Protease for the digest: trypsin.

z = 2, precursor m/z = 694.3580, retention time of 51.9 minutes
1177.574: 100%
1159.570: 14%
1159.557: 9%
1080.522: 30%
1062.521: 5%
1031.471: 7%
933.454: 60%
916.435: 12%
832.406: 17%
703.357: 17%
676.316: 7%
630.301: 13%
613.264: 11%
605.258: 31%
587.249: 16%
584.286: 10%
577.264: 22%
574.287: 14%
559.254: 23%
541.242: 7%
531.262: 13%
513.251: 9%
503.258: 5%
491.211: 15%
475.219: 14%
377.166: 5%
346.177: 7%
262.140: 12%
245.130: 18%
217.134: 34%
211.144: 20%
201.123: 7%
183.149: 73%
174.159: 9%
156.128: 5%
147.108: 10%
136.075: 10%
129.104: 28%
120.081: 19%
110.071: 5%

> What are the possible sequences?
PLPFTEVLNDDK
Posterior probability: 0.99

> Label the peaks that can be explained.
262.140 (y2), 377.166 (y3), 491.211 (y4), 703.357 (y6), 832.406 (y7), 933.454 (y8), 1080.522 (y9), 1177.574 (y10), 211.144 (b2), 129.104 (y1-H2O), 916.435 (y8-NH3), 1062.521 (y9-H2O), 1159.557 (y10-H2O), 183.149 (a2), 217.134 (int(PF-CO)), 245.130 (int(PF)), 346.177 (int(PFT)), 475.219 (int(PFTE)), 574.287 (int(PFTEV)), 120.081 (immonium F)

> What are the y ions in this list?
y2, y3, y4, y6, y7, y8, y9 and y10.

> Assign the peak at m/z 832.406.
The m/z 832.406 peak is y7, meaning the last 7 residues (EVLNDDK), charge 1+.

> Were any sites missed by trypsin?
None present.